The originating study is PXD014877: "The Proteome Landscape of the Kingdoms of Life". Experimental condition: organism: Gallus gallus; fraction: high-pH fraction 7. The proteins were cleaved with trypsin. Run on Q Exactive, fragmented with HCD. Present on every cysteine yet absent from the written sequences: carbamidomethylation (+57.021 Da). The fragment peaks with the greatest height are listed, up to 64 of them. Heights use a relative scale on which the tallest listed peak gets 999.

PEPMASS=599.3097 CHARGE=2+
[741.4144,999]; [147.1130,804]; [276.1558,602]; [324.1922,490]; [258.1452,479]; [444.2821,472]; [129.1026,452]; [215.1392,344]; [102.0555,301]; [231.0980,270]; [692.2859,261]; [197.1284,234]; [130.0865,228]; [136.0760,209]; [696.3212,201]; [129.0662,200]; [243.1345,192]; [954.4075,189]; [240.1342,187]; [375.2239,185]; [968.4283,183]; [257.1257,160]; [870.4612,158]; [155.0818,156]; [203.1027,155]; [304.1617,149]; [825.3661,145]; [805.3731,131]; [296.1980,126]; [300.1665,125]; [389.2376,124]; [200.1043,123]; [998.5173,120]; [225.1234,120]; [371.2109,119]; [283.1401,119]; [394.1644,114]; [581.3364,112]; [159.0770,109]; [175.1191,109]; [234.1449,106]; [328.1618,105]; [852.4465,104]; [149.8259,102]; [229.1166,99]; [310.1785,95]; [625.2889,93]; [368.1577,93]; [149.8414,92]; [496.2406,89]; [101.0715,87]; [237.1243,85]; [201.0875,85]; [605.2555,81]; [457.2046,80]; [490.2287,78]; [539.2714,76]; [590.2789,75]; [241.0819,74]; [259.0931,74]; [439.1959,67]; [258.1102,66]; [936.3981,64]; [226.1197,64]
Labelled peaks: 741.4144 = y7+, 147.1130 = y1+, 444.2821 = y4+, 129.1026 = y1-H2O+, 102.0555 = Imm-E, 130.0865 = y1-NH3+, 129.0662 = b2+, 257.1257 = b4+, 870.4612 = y8+, 300.1665 = a5+, 200.1043 = b3+, 998.5173 = y10+, 371.2109 = y7++, 234.1449 = y2+, 328.1618 = b5+, 852.4465 = y8-H2O+, 625.2889 = b8+, 101.0715 = a2+, 457.2046 = b6+, 439.1959 = b6-H2O+, 258.1102 = GAE internal
Interpretation: AGAGAEPAEPLSK
Posterior probability: 99%
Calculated mass: 1196.6037 Da | Intensity explained: 41% | Species: Gallus gallus | Order not shown by the fragments: A1-G2, P7-A8, P10-L11